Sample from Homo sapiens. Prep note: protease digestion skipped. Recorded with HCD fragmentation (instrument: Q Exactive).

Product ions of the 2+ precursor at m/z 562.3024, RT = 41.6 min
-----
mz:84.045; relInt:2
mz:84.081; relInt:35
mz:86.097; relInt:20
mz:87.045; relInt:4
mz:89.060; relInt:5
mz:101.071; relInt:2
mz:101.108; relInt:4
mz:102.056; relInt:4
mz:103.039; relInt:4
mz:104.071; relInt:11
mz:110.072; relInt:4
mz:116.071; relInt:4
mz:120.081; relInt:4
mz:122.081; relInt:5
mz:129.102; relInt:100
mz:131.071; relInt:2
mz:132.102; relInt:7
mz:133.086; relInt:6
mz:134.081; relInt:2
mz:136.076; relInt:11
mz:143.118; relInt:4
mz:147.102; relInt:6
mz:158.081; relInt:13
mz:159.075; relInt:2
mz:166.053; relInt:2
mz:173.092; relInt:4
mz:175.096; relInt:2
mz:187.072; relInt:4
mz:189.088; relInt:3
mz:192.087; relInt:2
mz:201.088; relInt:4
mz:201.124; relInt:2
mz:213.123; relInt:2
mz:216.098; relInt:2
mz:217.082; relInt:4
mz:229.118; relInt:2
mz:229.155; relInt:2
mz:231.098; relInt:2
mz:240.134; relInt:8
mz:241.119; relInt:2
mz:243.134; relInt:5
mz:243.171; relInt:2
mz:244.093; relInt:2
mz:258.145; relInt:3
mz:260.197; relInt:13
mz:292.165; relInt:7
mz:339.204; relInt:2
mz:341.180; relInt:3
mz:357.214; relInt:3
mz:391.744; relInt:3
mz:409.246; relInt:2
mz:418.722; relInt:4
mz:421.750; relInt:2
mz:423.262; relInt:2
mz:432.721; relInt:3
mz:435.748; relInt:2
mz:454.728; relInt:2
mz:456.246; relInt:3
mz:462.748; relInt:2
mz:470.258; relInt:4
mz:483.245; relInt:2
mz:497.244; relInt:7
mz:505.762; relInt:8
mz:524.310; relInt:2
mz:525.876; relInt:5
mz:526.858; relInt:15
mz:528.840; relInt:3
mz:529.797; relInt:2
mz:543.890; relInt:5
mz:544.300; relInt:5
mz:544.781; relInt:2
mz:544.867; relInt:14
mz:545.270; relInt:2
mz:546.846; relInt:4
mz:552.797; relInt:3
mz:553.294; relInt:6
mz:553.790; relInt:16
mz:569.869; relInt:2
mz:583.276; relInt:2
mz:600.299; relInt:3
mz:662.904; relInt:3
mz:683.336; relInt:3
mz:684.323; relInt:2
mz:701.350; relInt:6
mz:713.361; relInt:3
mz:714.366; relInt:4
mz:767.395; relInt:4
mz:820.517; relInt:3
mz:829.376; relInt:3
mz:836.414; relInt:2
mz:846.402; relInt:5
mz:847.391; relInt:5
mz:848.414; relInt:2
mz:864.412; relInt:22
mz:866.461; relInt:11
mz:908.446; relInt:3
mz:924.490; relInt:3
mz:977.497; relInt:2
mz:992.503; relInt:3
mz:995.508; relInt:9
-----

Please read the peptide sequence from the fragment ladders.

From precursor m/z 562.3024 and charge 2+, the neutral mass comes to 1122.590 Da.

The y series is read from the C-terminus and starts from water plus a proton (19.018):
y1 132.102: +113.084 = L/I
y2 260.197: +128.095 = K
y3 423.262: +163.065 = Y
y4 524.310: +101.048 = T
y6 767.395: +243.085 = possibly D + Q, or E + N, or G + W
y7 866.461: +99.066 = V
y8 995.508: +129.047 = E
Delta mass, final y ion to intact peptide (MH+): 128.09 = K

b-ion ladder, read starting at the N-terminus, from a single proton (1.007):
b2 258.145: +257.138 = possibly E + K, or R + T
b3 357.214: +99.069 = V
b5 600.299: +243.085 = possibly D + Q, or E + N, or G + W
b6 701.350: +101.051 = T
b7 864.412: +163.062 = Y
b8 992.503: +128.091 = K
Mass difference, last b ion to MH+ minus H2O: 113.08 = L/I

These steps get as far as KEV[gap 243.085]TYKL, leaving the gaps open. Read L as L or I.

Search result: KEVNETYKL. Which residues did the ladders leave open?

NE accounts for the 243.085 gap (calc. 243.086).
Peptide mass: 1122.592 Da (calculated).

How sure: confident
Fragment annotation: imm K-NH3 at 84.081, b(7) at 864.412, imm L/I at 86.097, precursor-NH3++ at 553.790, y(2) at 260.197, imm Y at 136.076, y(7) at 866.461, y(8) at 995.508, b(2)-H2O at 240.134, y(1) at 132.102, precursor-H2O++ at 553.294, b(6) at 701.350, b(7)-H2O at 846.402, b(7)-NH3 at 847.391, y(6) at 767.395, imm E at 102.056, a(1) at 101.108, b(5) at 600.299, b(3) at 357.214, b(2) at 258.145, b(8) at 992.503, b(6)-H2O at 683.336, b(6)-NH3 at 684.323, a(7) at 836.414, imm E-H2O at 84.045, y(2)-NH3 at 243.171, y(3) at 423.262, b(5)-NH3 at 583.276, y(8)-H2O at 977.497, b(3)-H2O at 339.204, y(4) at 524.310, b(2)-NH3 at 241.119